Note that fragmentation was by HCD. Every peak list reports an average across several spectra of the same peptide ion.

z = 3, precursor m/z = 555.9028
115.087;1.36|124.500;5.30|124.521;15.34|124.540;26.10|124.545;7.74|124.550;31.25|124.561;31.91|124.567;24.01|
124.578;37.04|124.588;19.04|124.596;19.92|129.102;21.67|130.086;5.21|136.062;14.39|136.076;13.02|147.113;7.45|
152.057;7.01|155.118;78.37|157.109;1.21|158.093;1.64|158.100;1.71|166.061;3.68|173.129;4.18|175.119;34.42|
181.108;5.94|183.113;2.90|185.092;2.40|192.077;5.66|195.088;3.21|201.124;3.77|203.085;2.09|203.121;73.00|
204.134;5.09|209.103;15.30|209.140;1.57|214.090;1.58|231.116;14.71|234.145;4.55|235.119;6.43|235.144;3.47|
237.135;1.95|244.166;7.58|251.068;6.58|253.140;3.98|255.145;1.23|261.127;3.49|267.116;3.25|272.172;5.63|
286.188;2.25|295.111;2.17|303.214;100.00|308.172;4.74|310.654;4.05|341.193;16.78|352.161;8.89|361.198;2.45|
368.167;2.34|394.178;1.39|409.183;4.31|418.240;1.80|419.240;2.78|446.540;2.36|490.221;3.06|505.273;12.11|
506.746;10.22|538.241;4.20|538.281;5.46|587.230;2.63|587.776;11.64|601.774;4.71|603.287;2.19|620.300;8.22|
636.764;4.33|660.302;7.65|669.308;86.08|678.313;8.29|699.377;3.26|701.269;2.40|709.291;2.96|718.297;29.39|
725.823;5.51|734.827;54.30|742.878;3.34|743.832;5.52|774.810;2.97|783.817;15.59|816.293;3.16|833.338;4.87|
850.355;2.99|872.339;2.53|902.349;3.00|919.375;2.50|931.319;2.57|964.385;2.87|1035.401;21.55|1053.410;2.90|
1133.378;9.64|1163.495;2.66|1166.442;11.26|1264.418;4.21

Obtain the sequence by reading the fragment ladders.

Precursor neutral mass is 1664.687 Da (m/z 555.9028, charge state 3+).

The y series goes from the C-terminus, and its starting value is water plus a proton (19.018):
y1 175.119: +156.101 = R
y2 303.214: +128.095 = K
y3 418.240: +115.026 = D
y4 505.273: +87.033 = S
y5 620.300: +115.027 = D
y7 850.355: +230.055 = a mass that would fit D + D
Going from the last y ion to the whole peptide (MH+): 815.34 = residues not identified by this step

b-ion ladder, read starting at the N-terminus, from a single proton (1.007):
b2 231.116: +230.109 = a gap that could be E + T, or M + V
b3 394.178: +163.062 = Y

Given the precursor mass, the b ion at 394.178 and the y ion at 850.355 break bonds that are 422.17 apart: residues not identified by this step

What the steps support is (230.109 Da)Y(422.17 Da)(230.055 Da)DSDKR; they leave the rest open.

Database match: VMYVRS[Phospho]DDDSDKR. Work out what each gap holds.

VM weighs 230.109, for the gap of 230.109.
VRS[Phospho] weighs 422.168, for the gap of 422.17.
DD weighs 230.054, for the gap of 230.055.
Its calculated mass is 1664.687 Da, and the precursor gives 1664.687.

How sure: near certain
Peak annotations: 175.119: y1+, 303.214: y2+, 418.240: y3+, 505.273: y4+, 253.140: y4++, 620.300: y5+, 310.654: y5++, 368.167: y6++, 850.355: y7+, 587.230: y9++, 636.764: y10++, 718.297: y11++, 783.817: y12++, 231.116: b2+, 394.178: b3+, 157.109: y1-H2O+, 158.093: y1-NH3+, 286.188: y2-NH3+, 919.375: y8-H3PO4+, 538.241: y9-H3PO4++, 587.776: y10-H3PO4++, 669.308: y11-H3PO4++, 709.291: y11-H2O++, 734.827: y12-H3PO4++, 774.810: y12-H2O++, 203.121: a2+, 267.116: internal MY-CO, 295.111: internal MY, 419.240: internal YVR, 136.076: immonium Y